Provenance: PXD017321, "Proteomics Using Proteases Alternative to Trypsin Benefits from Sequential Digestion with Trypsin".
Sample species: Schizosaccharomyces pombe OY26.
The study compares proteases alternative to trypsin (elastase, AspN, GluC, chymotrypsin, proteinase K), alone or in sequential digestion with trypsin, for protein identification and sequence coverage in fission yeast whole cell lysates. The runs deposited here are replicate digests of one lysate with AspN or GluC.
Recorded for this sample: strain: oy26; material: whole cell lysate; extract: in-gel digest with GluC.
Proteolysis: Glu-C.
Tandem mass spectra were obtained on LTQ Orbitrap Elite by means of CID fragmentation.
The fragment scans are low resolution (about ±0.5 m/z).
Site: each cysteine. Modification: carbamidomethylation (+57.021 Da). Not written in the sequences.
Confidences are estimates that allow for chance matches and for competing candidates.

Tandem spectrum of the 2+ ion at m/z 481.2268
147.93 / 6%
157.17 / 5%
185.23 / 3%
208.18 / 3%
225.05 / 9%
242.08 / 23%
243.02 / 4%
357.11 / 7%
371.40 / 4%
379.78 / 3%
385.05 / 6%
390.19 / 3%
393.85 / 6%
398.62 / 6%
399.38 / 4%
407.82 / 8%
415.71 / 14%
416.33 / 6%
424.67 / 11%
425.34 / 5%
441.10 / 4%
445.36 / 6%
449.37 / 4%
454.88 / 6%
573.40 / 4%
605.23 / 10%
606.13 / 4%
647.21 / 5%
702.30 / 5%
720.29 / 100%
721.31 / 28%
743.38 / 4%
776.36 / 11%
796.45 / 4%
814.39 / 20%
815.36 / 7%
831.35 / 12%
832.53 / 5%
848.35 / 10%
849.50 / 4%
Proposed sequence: IQDEKEAE [99%]
Mods: none; Bonds covered: 5 of 7; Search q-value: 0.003; Protein: Probable proteasome subunit alpha type-4 (pre6, Q10329); Location: 232-239; Protein's organism: Schizosaccharomyces pombe; Order taken from the database: E4-E6
Fragment assignments:
147.93 → y1 +E
605.23 → y5
720.29 → y6 +D
848.35 → y7 +Q
424.67 → y7++
242.08 → b2 +IQ
357.11 → b3 +D
743.38 → b6 +EKE
814.39 → b7 +A
407.82 → b7++
702.30 → y6-H2O
831.35 → y7-NH3
415.71 → y7-H2O++
225.05 → b2-NH3
796.45 → b7-H2O
606.13 → y5 M+1
721.31 → y6 M+1
815.36 → b7 M+1
832.53 → y7-NH3 M+1
849.50 → y7 M+1